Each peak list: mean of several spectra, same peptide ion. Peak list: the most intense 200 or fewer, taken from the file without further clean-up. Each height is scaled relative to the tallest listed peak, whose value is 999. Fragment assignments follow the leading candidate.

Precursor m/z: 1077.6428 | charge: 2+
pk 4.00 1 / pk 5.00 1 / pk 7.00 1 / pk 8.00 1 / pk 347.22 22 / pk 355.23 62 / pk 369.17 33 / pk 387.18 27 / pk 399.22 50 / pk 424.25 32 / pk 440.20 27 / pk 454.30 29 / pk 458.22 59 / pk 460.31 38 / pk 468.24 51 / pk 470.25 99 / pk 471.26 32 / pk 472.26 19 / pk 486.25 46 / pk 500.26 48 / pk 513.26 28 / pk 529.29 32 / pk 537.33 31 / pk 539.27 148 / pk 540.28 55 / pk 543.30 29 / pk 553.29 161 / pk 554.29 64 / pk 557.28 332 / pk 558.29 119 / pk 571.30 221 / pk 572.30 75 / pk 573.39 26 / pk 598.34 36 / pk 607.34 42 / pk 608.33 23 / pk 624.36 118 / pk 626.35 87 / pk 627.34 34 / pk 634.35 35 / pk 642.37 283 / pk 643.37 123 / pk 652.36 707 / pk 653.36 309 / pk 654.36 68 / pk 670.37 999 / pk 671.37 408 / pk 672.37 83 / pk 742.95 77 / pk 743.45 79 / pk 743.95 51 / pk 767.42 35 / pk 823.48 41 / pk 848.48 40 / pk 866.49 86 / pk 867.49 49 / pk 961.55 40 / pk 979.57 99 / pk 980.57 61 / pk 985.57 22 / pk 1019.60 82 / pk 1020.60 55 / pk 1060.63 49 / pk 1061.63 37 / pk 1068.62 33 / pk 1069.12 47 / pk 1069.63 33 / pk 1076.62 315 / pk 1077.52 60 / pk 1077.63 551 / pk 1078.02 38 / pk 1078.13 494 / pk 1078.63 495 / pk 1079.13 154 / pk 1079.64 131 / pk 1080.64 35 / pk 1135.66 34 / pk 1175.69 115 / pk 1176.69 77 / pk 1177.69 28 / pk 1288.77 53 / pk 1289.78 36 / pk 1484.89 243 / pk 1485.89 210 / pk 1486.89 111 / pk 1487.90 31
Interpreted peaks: y3 347.22, b4 355.23, int. GIDT 387.18, int. LGID 399.22, y4 460.31, b5 470.25, b5 isotope 471.26, b5 2nd isotope 472.26, a6 543.30, b6-H2O 553.29, b6-H2O isotope 554.29, b6 571.30, b6 isotope 572.30, y5 573.39, a7 642.37, a7 isotope 643.37, b7-H2O 652.36, b7-H2O isotope 653.36, b7-H2O 2nd isotope 654.36, b7 670.37, b7 isotope 671.37, b7 2nd isotope 672.37, y14 2+ 742.95, y14 2+ isotope 743.45, y14 2+ 2nd isotope 743.95, b8 767.42, y7 823.48, b9-H2O 848.48, b9 866.49, b9 isotope 867.49, b10-H2O 961.55, b10 979.57, b10 isotope 980.57, y19 2+ 985.57, y9 1019.60, y9 isotope 1020.60, b11-H2O 1060.63, b11-H2O isotope 1061.63, precursor-H2O 2+ 1068.62, precursor-H2O 2+ isotope 1069.12, precursor-H2O 2+ 2nd isotope 1069.63, precursor 2+ 1077.63, precursor 2+ isotope 1078.13, precursor 2+ 2nd isotope 1078.63, precursor 2+ 3rd isotope 1079.13, b12 1135.66, y11 1175.69, y11 isotope 1176.69, y11 2nd isotope 1177.69, y12 1288.77, y12 isotope 1289.78, y14 1484.89, y14 isotope 1485.89, y14 2nd isotope 1486.89, y14 3rd isotope 1487.90
Candidates:
- ALGIDTVPVLVGPVSYLLLSK - near certain, 99%
Share of listed intensity explained: 79%
Bond coverage: 13 of 20
Residues whose order the peaks leave open: A1-L2, G3-I4, V11-G12, P13-V14, S15-Y16, L19-K21

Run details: The material is from Zea mays. Frag. method: CID.